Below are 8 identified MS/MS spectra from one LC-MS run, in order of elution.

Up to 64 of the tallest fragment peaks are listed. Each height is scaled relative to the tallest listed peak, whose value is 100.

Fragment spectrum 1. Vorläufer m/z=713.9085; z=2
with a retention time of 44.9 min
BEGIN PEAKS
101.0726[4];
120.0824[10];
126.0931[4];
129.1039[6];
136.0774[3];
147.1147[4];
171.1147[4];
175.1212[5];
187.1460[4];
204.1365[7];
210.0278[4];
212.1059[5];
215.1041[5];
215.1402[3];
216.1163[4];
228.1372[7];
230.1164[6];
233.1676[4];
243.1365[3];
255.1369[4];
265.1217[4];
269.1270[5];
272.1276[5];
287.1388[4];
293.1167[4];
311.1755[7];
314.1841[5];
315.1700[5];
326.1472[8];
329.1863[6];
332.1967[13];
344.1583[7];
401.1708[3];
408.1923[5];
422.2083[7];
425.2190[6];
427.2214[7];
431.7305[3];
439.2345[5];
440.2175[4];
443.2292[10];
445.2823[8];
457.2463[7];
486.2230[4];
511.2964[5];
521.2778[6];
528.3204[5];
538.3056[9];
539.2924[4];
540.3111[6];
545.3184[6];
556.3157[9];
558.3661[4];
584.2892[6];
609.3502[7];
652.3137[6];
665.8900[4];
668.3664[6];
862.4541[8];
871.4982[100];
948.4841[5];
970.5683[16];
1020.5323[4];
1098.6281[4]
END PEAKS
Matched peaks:
m/z 147.1147: y1+ +K
m/z 204.1365: y2+ +G
m/z 332.1967: y3+ +Q
m/z 445.2823: y4+ +I
m/z 558.3661: y5+ +L
m/z 871.4982: y8+ +PSE
m/z 970.5683: y9+ +V
m/z 1098.6281: y10+ +Q
m/z 171.1147: b2+ +IG
m/z 228.1372: b3+ +G
m/z 329.1863: b4+ +T
m/z 457.2463: b5+ +Q
m/z 556.3157: b6+ +V
m/z 129.1039: y1-H2O+
m/z 314.1841: y3-H2O+
m/z 315.1700: y3-NH3+
m/z 311.1755: b4-H2O+
m/z 439.2345: b5-H2O+
m/z 440.2175: b5-NH3+
m/z 538.3056: b6-H2O+
m/z 539.2924: b6-NH3+
m/z 528.3204: a6+
m/z 212.1059: int(TQ-H2O)
m/z 215.1402: int(EL-CO)
m/z 230.1164: int(TQ)
m/z 243.1365: int(EL)
m/z 269.1270: int(GTQ-H2O)
m/z 287.1388: int(GTQ)
m/z 344.1583: int(GGTQ)
m/z 427.2214: int(PSEL)
m/z 540.3111: int(PSELI)
m/z 668.3664: int(PSELIQ)
m/z 101.0726: imm. Q
Top hit: IGGTQVPSELIQGK 0.99
PTMs: none
Molecular formula: C62H107N17O21
Theoretical neutral mass: 1425.7827 Da
Explained intensity: 65%
Taxon: Leuconostoc gelidum
Neutral mass: 1425.802 Da

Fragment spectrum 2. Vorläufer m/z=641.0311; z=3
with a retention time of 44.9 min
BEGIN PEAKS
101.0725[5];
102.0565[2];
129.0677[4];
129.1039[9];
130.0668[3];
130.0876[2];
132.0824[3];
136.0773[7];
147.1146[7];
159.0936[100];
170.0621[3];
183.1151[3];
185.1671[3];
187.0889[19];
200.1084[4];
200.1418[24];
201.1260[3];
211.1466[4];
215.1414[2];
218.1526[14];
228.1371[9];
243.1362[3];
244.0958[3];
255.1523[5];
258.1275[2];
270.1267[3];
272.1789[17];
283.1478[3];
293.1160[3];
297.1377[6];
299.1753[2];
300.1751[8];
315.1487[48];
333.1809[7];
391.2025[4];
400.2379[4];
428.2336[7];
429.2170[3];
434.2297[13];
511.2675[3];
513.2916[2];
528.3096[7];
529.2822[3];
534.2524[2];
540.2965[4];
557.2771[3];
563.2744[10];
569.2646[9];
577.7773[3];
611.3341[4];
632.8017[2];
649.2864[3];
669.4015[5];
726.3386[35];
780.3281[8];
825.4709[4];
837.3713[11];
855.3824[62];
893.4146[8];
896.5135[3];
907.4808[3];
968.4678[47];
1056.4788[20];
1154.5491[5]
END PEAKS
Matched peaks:
m/z 147.1146: y1+ +K
m/z 540.2965: y4+ +HQQ
m/z 611.3341: y5+ +A
m/z 825.4709: y7+ +TL
m/z 200.1418: b2+ +KA
m/z 669.4015: b6+
m/z 513.2916: b9++ +INE
m/z 129.1039: y1-H2O+
m/z 130.0876: y1-NH3+
m/z 183.1151: b2-NH3+
m/z 101.0725: imm. Q
m/z 102.0565: imm. E
Top hit: KALDQIINEATLAHQQK 0.90
PTMs: none
Molecular formula: C83H141N25O27
Theoretical neutral mass: 1920.0429 Da
Explained intensity: 11%
Neutral mass: 1920.071 Da

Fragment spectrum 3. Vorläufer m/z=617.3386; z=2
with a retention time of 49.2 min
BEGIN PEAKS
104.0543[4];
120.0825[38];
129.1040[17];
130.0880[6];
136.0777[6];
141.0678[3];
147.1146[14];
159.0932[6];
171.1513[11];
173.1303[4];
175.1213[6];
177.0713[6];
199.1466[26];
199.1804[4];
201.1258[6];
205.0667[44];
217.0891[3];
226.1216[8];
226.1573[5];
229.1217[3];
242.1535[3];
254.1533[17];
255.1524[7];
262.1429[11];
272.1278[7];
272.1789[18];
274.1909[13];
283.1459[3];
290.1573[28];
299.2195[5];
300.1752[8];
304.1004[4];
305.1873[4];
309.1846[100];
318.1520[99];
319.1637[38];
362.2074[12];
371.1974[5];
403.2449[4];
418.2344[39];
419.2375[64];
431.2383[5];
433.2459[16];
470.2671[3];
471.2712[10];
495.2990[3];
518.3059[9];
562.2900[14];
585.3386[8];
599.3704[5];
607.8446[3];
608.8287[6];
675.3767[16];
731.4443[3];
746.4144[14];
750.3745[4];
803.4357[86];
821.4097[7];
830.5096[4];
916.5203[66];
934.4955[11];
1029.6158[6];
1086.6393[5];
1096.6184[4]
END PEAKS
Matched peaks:
m/z 147.1146: y1+ +K
m/z 305.1873: y3+ +GT
m/z 362.2074: y4+ +G
m/z 433.2459: y5+ +A
m/z 562.2900: y6+ +E
m/z 675.3767: y7+ +I
m/z 746.4144: y8+ +A
m/z 803.4357: y9+ +G
m/z 916.5203: y10+ +L
m/z 1029.6158: y11+ +L
m/z 205.0667: b2+ +M(ox)G
m/z 318.1520: b3+ +L
m/z 431.2383: b4+ +L
m/z 129.1040: y1-H2O+
m/z 130.0880: y1-NH3+
m/z 141.0678: b2-CH4SO+
m/z 254.1533: b3-CH4SO+
m/z 495.2990: b6-CH4SO+
m/z 177.0713: a2+
m/z 290.1573: a3+
m/z 403.2449: a4+
m/z 585.3386: p-CH4SO++
m/z 608.8287: p-NH3++
m/z 242.1535: int(LGA)
m/z 371.1974: int(GAIE)
m/z 104.0543: imm. M
Top hit: M(ox)GLLGAIEAGGTK 0.99
PTMs: oxidation on M1
Molecular formula: C52H92N14O18S
Theoretical neutral mass: 1232.6435 Da
Explained intensity: 50%
Neutral mass: 1232.663 Da

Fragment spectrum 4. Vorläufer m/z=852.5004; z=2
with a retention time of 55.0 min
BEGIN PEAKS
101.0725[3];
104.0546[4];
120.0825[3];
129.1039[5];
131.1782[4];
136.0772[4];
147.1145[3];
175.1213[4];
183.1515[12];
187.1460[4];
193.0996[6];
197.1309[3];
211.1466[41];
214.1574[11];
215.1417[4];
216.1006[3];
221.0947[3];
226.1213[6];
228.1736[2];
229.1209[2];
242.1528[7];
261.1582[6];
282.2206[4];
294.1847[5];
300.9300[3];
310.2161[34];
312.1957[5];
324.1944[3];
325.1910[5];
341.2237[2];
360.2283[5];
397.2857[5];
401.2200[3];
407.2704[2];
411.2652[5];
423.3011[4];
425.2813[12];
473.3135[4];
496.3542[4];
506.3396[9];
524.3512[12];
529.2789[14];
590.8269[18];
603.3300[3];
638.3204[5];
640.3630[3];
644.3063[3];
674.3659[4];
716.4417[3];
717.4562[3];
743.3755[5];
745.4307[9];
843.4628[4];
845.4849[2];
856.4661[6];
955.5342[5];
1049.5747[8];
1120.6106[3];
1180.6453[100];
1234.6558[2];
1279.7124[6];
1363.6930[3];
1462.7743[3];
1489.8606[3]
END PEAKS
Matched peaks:
m/z 175.1213: y1+ +R
m/z 401.2200: y3+ +PE
m/z 529.2789: y4+ +Q
m/z 644.3063: y5+ +D
m/z 743.3755: y6+ +V
m/z 856.4661: y7+ +I
m/z 955.5342: y8+ +V
m/z 1180.6453: y10+ +PQ
m/z 590.8269: y10++
m/z 1279.7124: y11+ +V
m/z 640.3630: y11++
m/z 1489.8606: y13+ +PL
m/z 745.4307: y13++
m/z 215.1417: b2+ +LT
m/z 312.1957: b3+ +P
m/z 425.2813: b4+ +L
m/z 524.3512: b5+ +V
m/z 197.1309: b2-H2O+
m/z 294.1847: b3-H2O+
m/z 407.2704: b4-H2O+
m/z 506.3396: b5-H2O+
m/z 187.1460: a2+
m/z 397.2857: a4+
m/z 496.3542: a5+
m/z 183.1515: int(PL-CO)
m/z 211.1466: int(PL)
m/z 226.1213: int(PQ)
m/z 310.2161: int(PLV)
m/z 325.1910: int(VPQ)
m/z 341.2237: int(QVI)
m/z 411.2652: int(TPLV)
m/z 101.0725: imm. Q
Top hit: LTPLVPQVIVDQPER 0.99
PTMs: none
Molecular formula: C77H130N20O23
Theoretical neutral mass: 1702.9618 Da
Explained intensity: 73%
Neutral mass: 1702.986 Da

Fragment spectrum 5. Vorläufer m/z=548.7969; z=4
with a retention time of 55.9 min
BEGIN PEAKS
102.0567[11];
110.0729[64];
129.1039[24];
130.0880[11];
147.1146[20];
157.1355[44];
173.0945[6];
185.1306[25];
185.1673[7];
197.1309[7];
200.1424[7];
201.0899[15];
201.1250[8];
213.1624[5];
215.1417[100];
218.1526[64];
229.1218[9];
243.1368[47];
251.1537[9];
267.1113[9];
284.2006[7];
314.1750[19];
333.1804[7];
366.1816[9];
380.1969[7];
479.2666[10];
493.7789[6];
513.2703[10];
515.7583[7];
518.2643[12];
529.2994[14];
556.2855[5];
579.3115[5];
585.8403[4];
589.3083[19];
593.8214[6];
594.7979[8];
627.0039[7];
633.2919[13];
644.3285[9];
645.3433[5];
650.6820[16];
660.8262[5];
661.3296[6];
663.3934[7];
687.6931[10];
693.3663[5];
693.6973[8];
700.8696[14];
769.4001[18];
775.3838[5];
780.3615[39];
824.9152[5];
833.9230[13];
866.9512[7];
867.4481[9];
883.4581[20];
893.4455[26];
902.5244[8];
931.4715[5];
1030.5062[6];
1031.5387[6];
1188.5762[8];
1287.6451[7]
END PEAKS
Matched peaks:
m/z 147.1146: y1+ +K
m/z 218.1526: y2+ +A
m/z 333.1804: y3+ +D
m/z 518.2643: y5+ +NA
m/z 633.2919: y6+ +D
m/z 780.3615: y7+ +F
m/z 893.4455: y8+ +L
m/z 1030.5062: y9+ +H
m/z 515.7583: y9++
m/z 1188.5762: y11+ +SA
m/z 594.7979: y11++
m/z 1287.6451: y12+ +V
m/z 644.3285: y12++
m/z 700.8696: y13++ +L
m/z 769.4001: y14++ +H
m/z 513.2703: y14+++
m/z 833.9230: y15++ +E
m/z 556.2855: y15+++
m/z 883.4581: y16++ +V
m/z 589.3083: y16+++
m/z 627.0039: y17+++ +I
m/z 650.6820: y18+++ +A
m/z 693.6973: y19+++ +E
m/z 243.1368: b2+ +LE
m/z 314.1750: b3+ +A
m/z 129.1039: y1-H2O+
m/z 130.0880: y1-NH3+
m/z 200.1424: y2-H2O+
m/z 201.1250: y2-NH3+
m/z 824.9152: y15-H2O++
m/z 215.1417: a2+
m/z 157.1355: int(AI-CO)
m/z 173.0945: int(EA-CO)
m/z 185.1306: int(AI)
m/z 185.1673: int(IV-CO)
m/z 201.0899: int(EA)
m/z 213.1624: int(IV)
m/z 229.1218: int(VE)
m/z 251.1537: int(HL)
m/z 267.1113: int(EH)
m/z 284.2006: int(AIV)
m/z 366.1816: int(VEH)
m/z 380.1969: int(EHL)
m/z 479.2666: int(IVEH)
m/z 102.0567: imm. E
m/z 110.0729: imm. H
Top hit: LEAIVEHLVSAHLFDNADAK 0.99
PTMs: none
Molecular formula: C98H154N26O31
Theoretical neutral mass: 2191.1273 Da
Explained intensity: 87%
Neutral mass: 2191.158 Da

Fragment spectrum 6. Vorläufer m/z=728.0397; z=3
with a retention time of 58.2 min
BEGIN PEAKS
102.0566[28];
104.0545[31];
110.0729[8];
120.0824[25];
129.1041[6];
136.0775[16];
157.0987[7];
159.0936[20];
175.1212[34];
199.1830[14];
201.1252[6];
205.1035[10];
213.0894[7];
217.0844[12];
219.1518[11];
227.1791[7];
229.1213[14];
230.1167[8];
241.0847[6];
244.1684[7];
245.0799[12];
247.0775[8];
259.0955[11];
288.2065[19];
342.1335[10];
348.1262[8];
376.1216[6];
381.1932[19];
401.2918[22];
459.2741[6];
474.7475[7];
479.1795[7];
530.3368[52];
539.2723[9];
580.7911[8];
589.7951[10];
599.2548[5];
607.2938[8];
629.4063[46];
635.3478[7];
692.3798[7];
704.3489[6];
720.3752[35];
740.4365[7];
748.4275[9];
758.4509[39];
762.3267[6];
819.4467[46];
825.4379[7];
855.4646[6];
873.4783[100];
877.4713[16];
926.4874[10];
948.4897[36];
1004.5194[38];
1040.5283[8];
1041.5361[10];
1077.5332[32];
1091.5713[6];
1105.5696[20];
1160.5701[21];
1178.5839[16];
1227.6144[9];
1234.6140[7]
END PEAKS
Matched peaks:
m/z 175.1212: y1+ +R
m/z 288.2065: y2+ +L
m/z 401.2918: y3+ +L
m/z 530.3368: y4+ +E
m/z 629.4063: y5+ +V
m/z 758.4509: y6+ +E
m/z 873.4783: y7+ +D
m/z 1004.5194: y8+ +M
m/z 1105.5696: y9+ +T
m/z 1234.6140: y10+ +E
m/z 381.1932: b4+
m/z 607.2938: b6+ +PE
m/z 720.3752: b7+ +I
m/z 819.4467: b8+ +V
m/z 948.4897: b9+ +E
m/z 474.7475: b9++
m/z 1077.5332: b10+ +E
m/z 539.2723: b10++
m/z 1178.5839: b11+ +T
m/z 589.7951: b11++
m/z 740.4365: y6-H2O+
m/z 855.4646: y7-H2O+
m/z 1160.5701: b11-H2O+
m/z 580.7911: b11-H2O++
m/z 692.3798: a7+
m/z 199.1830: int(LL-CO)
m/z 201.1252: int(VE-CO)
m/z 217.0844: int(DE-CO)
m/z 227.1791: int(LL)
m/z 229.1213: int(VE)
m/z 241.0847: int(EE-H2O)
m/z 245.0799: int(DE)
m/z 247.0775: int(MD)
m/z 259.0955: int(EE)
m/z 348.1262: int(TMD)
m/z 376.1216: int(MDE)
m/z 102.0566: imm. E
m/z 104.0545: imm. M
m/z 110.0729: imm. H
Top hit: ATAHPEIVEETMDEVELLR 0.99
PTMs: none
Molecular formula: C93H152N24O34S
Theoretical neutral mass: 2181.0623 Da
Explained intensity: 77%
Taxon: Leuconostoc gelidum
Neutral mass: 2181.097 Da

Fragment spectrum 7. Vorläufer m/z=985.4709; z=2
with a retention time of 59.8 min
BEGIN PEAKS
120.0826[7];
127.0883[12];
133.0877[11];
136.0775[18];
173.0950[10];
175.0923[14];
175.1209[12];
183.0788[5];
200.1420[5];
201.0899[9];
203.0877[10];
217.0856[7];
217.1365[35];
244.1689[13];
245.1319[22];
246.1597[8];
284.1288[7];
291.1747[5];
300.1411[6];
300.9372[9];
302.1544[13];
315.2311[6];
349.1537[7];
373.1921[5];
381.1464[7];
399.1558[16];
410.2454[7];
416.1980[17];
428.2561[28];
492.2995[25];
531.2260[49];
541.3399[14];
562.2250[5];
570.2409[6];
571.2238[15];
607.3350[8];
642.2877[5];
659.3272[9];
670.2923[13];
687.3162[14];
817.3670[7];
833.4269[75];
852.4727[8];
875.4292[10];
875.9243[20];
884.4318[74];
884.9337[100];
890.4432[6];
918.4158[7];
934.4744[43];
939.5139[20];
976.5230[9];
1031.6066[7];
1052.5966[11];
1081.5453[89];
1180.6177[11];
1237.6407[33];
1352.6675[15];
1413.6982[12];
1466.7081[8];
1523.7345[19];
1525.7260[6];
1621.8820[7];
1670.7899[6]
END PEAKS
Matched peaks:
m/z 175.1209: y1+ +R
m/z 246.1597: y2+ +A
m/z 492.2995: y4+ +FV
m/z 833.4269: y7+ +PED
m/z 934.4744: y8+ +T
m/z 1081.5453: y9+ +F
m/z 1180.6177: y10+ +V
m/z 1237.6407: y11+ +G
m/z 1352.6675: y12+ +D
m/z 1466.7081: y13+ +N
m/z 1523.7345: y14+ +G
m/z 1670.7899: y15+ +F
m/z 884.4318: y16++ +P
m/z 203.0877: b2+ +AM
m/z 300.1411: b3+ +P
m/z 875.4292: y16-H2O++
m/z 875.9243: y16-NH3++
m/z 175.0923: a2+
m/z 217.1365: int(PF-CO)
m/z 245.1319: int(PF)
m/z 302.1544: int(PFG)
m/z 416.1980: int(PFGN)
m/z 531.2260: int(PFGND)
m/z 120.0826: imm. F
m/z 884.9337: y16++ isotope
Top hit: AMPFGNDGVFTPEDFVAR 0.99
PTMs: none
Molecular formula: C89H128N22O27S
Theoretical neutral mass: 1968.9040 Da
Explained intensity: 66%
Neutral mass: 1968.927 Da

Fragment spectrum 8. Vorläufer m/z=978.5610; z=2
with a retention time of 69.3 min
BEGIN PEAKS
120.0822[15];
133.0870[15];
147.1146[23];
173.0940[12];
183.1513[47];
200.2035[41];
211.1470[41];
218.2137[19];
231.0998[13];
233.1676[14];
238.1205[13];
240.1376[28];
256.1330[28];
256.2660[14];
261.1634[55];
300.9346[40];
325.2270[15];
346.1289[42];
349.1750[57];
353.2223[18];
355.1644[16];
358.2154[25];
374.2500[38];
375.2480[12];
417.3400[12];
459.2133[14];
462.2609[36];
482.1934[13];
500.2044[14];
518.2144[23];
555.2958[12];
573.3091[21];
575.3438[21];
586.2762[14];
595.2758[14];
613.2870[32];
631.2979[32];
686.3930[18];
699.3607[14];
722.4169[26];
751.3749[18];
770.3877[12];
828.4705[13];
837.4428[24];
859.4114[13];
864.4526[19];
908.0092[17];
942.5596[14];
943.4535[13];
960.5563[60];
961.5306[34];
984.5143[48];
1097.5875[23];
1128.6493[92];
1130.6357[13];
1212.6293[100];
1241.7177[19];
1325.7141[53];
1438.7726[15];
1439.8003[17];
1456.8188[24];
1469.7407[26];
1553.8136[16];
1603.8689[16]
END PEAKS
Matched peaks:
m/z 147.1146: y1+ +K
m/z 1128.6493: y10+
m/z 1241.7177: y11+ +L
m/z 1456.8188: y13+ +SQ
m/z 1603.8689: y14+ +F
m/z 240.1376: b3+ +AAP
m/z 353.2223: b4+ +I
m/z 828.4705: b8+
m/z 1439.8003: y13-NH3+
m/z 325.2270: a4+
m/z 120.0822: imm. F
Top hit: AAPIFSQLPDMLIEALVK 0.90
PTMs: none
Molecular formula: C91H150N20O25S
Theoretical neutral mass: 1955.0802 Da
Explained intensity: 17%
Taxon: Leuconostoc gelidum
Neutral mass: 1955.107 Da

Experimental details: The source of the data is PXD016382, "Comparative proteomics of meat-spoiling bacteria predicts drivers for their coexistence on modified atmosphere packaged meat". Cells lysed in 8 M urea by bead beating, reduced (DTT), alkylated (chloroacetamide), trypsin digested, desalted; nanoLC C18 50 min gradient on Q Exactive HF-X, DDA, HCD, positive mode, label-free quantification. Experimental condition: material: bacterial cells; medium: meat simulation medium; time: exponential growth phase. The proteins were cleaved with trypsin. The mass spectrometer used was Q Exactive HF-X, with HCD as the fragmentation method.